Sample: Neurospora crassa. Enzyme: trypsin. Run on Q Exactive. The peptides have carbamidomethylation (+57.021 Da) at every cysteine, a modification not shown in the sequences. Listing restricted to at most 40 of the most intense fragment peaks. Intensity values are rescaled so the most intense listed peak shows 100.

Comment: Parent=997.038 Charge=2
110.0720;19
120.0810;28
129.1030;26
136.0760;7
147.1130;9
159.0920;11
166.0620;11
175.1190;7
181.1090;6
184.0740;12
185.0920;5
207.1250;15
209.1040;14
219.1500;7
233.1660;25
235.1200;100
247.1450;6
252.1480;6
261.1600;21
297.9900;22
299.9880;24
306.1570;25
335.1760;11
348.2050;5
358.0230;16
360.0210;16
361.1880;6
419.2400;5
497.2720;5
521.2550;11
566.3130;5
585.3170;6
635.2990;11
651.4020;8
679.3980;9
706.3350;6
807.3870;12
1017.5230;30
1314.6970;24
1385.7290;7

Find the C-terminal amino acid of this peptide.
Lysine, K.

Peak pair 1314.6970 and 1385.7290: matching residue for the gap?
Taking the difference yields 71.0320, in agreement with alanine (A), residue mass 71.0371.

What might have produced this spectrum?
FILPHAPSIPITANWGMK, high, 99%

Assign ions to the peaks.
- 110.0720: immonium H
- 120.0810: immonium F
- 129.1030: y1-18
- 147.1130: y1
- 159.0920: immonium W
- 233.1660: a2
- 261.1600: b2
- 306.1570: internal-PHA
- 335.1760: y3
- 348.2050: internal-LPH
- 419.2400: internal-LPHA
- 497.2720: internal-PITAN
- 521.2550: y4
- 635.2990: y5
- 651.4020: a6
- 679.3980: b6
- 706.3350: y6
- 807.3870: y7
- 1017.5230: y9
- 1314.6970: y12
- 1385.7290: y13

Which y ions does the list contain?
y1, y3, y4, y5, y6, y7, y9, y12 and y13.

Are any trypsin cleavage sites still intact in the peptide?
Missed sites: 0.